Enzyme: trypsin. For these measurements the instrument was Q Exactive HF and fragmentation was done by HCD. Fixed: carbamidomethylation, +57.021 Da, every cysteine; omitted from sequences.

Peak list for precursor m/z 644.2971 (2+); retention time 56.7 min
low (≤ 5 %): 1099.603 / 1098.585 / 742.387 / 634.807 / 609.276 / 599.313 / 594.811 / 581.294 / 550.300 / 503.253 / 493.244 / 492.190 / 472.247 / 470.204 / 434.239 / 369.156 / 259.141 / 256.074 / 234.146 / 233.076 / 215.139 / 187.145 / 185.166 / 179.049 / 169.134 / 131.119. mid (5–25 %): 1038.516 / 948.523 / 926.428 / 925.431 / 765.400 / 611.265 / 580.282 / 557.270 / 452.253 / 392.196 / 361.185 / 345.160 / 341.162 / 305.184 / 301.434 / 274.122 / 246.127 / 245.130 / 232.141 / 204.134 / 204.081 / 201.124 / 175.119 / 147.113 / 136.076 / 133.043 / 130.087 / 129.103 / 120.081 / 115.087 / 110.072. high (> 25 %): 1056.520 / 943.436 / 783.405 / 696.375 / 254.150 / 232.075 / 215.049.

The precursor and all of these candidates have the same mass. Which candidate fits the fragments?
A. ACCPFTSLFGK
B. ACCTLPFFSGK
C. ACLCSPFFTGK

C, ACLCSPFFTGK. Matched b and y ions: 4 for A, 4 for B and 11 for C.

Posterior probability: 99%
Fragment matches: y1 147.11; y2 204.13; y3 305.18; y4 452.25; y5 599.31; y6 696.38; y7 783.41; y8 943.44; y9 1056.52; b2 232.08; b3 345.16; y1-H2O 129.10; y1-NH3 130.09; y4-H2O 434.24; y7-H2O 765.40; y8-H2O 925.43; y9-H2O 1038.52; a2 204.08; internal PF 245.13; internal CL-CO 246.13; internal CL 274.12; internal PFF 392.20; internal CSPF 492.19; internal PFFT 493.24; immonium F 120.08; immonium C(cam) 133.04